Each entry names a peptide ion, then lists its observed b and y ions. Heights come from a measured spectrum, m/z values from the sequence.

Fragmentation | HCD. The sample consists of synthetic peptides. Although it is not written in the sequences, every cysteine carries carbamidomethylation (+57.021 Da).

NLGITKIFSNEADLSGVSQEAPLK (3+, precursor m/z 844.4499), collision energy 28
147.113;16 = y1
228.134;56 = b2
260.197;6 = y2
285.156;37 = b3
357.250;84 = y3
398.240;23 = b4
428.287;34 = y4
499.287;6 = b5
508.275;8 = y10++
557.329;20 = y5
609.330;22 = b11++
627.382;5 = b6
644.848;5 = b12++
685.388;19 = y6
702.362;55 = b13++
740.466;19 = b7
758.904;7 = b14++
772.420;94 = y7
802.420;13 = b15++
822.907;5 = y16++
871.488;26 = y8
887.535;22 = b8
928.510;100 = y9
974.567;7 = b9
1015.542;100 = y10
1052.531;7 = b20++
1067.555;11 = y20++
1124.097;7 = y21++
1128.626;16 = y11
1152.608;17 = y22++
1217.652;9 = b11
1243.653;23 = y12
1314.690;10 = y13
1403.717;27 = b13
1516.801;6 = b14

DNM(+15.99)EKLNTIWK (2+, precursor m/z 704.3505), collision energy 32
147.113;36 = y1
230.077;19 = b2
333.192;100 = y2
377.113;17 = b3
446.276;7 = y3
451.777;1 = y7++
481.716;4 = b8++
506.155;8 = b4
516.298;1 = y8++
547.324;8 = y4
589.816;11 = y9++
631.298;2 = b10++
634.250;3 = b5
646.837;16 = y10++
661.367;16 = y5
747.334;8 = b6
774.451;29 = y6
861.377;6 = b7
902.546;16 = y7
962.425;11 = b8
1031.588;13 = y8
1075.509;9 = b9
1178.624;1 = y9

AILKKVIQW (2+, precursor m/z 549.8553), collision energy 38
185.128;100 = b2
205.097;62 = y1
298.213;15 = b3
333.156;22 = y2
383.781;6 = b7++
426.307;9 = b4
457.795;8 = y7++
554.402;25 = b5
653.471;55 = b6
673.403;26 = y5
766.555;22 = b7
801.498;41 = y6
894.614;7 = b8
914.582;33 = y7

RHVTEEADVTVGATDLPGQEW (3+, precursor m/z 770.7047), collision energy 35
205.097;37 = y1
294.167;6 = b2
312.167;4 = b5++
334.140;5 = y2
376.688;15 = b6++
393.236;14 = b3
469.720;78 = b8++
494.283;7 = b4
519.254;12 = b9++
569.778;25 = b10++
616.273;44 = y5
619.312;5 = b11++
623.326;16 = b5
647.823;11 = b12++
683.341;3 = b13++
729.357;4 = y6
752.369;16 = b6
791.379;6 = b15++
823.406;18 = b7
938.433;100 = b8
1037.501;20 = b9
1138.549;17 = b10
1237.617;9 = b11
1294.639;3 = b12
1581.750;12 = b15

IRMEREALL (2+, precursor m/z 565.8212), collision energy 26
132.102;6 = y1
245.186;6 = y2
270.192;6 = b2
343.692;3 = b5++
408.213;8 = b6++
443.732;4 = b7++
500.274;19 = b8++
509.279;100 = y8++
530.276;8 = b4
601.367;9 = y5
861.450;23 = y7

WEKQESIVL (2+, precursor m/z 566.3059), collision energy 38
132.102;76 = y1
231.170;100 = y2
316.129;41 = b2
351.166;5 = b5++
394.682;18 = b6++
444.224;15 = b3
572.283;38 = b4
701.325;25 = b5
788.357;75 = b6
816.483;5 = y7
901.441;32 = b7

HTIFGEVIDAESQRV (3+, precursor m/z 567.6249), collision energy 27
118.086;7 = y1
239.114;5 = b2
274.187;6 = y2
343.169;6 = b6++
345.182;2 = y6++
352.198;6 = b3
392.703;13 = b7++
402.246;10 = y3
402.696;3 = y7++
449.245;7 = b8++
459.238;8 = y8++
489.278;49 = y4
499.266;9 = b4
506.759;4 = b9++
508.772;3 = y9++
556.288;9 = b5
618.321;39 = y5
685.330;71 = b6
689.358;41 = y6
784.399;100 = b7
792.394;3 = b14++
804.385;99 = y7
897.483;11 = b8
917.469;20 = y8
1012.510;13 = b9

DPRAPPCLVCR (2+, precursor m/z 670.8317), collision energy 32
175.119;1 = y1
335.150;1 = y2
402.696;1 = y6++
434.218;1 = y3
451.223;1 = y7++
486.741;1 = y8++
547.302;1 = y4
564.792;1 = y9++
613.318;100 = y10++
804.385;1 = y6
901.438;2 = y7
972.475;2 = y8

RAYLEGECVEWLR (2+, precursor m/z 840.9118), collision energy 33
175.119;98 = y1
228.146;6 = b2
288.203;10 = y2
391.209;3 = b3
410.203;3 = b7++
474.282;70 = y3
490.219;7 = b8++
504.293;10 = b4
603.325;9 = y4
604.274;2 = b10++
633.336;46 = b5
690.357;3 = b6
697.314;8 = b11++
702.393;6 = y5
819.400;34 = b7
862.424;29 = y6
979.430;21 = b8
991.467;6 = y7
1048.488;63 = y8
1078.499;20 = b9
1177.531;25 = y9
1207.541;100 = b10
1290.615;17 = y10
1393.620;21 = b11
1453.678;21 = y11
1506.705;17 = b12
1524.715;34 = y12